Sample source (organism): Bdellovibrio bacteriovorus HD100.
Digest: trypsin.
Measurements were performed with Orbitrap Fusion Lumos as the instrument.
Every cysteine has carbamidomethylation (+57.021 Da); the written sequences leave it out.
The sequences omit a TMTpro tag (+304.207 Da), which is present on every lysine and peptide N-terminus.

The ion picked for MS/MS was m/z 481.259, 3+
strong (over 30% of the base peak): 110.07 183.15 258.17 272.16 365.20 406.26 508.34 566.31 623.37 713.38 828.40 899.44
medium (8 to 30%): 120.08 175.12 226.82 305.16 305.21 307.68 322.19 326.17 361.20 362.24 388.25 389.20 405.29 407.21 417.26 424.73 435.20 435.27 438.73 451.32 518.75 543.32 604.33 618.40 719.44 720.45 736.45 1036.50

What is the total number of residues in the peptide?
A total of 9 residues.

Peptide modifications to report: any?
No.

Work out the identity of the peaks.
y1 +R at 175.12, y2 +F at 322.19, y3 +L at 435.27, y4 +M at 566.31, y5 +F at 713.38, y6 +D at 828.40, y7 +A at 899.44, y8 +H at 1036.50, y8^2 at 518.75, b1 +T at 406.26, b2 +H at 543.32, b2^2 at 272.16, b3^2 +A at 307.68, b4^2 +D at 365.20, b5^2 +F at 438.73, y2-NH3 at 305.16, immonium H at 110.07, immonium F at 120.08, tag ion at 305.21

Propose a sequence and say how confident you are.
- THADFMLFR: secure

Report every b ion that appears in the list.
b1, b2, b3, b4 and b5.

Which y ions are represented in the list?
y1, y2, y3, y4, y5, y6, y7 and y8.